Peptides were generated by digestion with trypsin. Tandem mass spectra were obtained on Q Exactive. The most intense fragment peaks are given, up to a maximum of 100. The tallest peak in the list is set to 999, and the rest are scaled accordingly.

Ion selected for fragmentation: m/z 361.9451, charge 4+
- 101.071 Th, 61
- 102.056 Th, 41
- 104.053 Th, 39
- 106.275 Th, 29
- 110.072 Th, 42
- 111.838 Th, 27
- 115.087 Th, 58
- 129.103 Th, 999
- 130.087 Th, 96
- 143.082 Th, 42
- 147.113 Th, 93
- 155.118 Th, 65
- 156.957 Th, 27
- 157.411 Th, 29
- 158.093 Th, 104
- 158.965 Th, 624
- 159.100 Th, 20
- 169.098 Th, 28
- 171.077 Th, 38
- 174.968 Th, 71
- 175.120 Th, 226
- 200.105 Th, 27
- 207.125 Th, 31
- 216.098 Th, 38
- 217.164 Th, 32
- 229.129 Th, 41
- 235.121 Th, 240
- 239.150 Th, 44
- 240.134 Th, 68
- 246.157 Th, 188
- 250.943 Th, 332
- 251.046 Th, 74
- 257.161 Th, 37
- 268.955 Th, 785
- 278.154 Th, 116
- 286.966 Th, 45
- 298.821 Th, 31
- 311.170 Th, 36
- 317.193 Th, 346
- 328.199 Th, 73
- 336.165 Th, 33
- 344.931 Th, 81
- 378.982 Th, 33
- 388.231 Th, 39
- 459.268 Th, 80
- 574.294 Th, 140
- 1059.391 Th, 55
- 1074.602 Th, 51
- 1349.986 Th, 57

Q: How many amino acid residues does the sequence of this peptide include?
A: 14 residues in total.

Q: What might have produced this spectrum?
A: KQAAQSEKDAAAAR (prob. 99%)

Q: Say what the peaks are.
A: 101.071 = imm. Q; 102.056 = imm. E; 158.093 = y1-NH3; 159.100 = y3++; 175.120 = y1; 229.129 = y2-NH3; 239.150 = b2-H2O; 240.134 = b2-NH3; 246.157 = y2; 257.161 = b2; 311.170 = b3-NH3; 317.193 = y3; 328.199 = b3; 388.231 = y4; 459.268 = y5; 574.294 = y6

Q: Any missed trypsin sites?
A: Total missed: 2 (after K1 and K8).

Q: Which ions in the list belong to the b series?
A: b2 and b3.

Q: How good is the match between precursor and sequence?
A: Taking 361.9430 as the calculated m/z, the error equals +5.7 ppm.

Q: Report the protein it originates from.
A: P83100 family protein (HMPREF9195_00864, A0AA87NV34, Treponema medium), residues 294 to 307.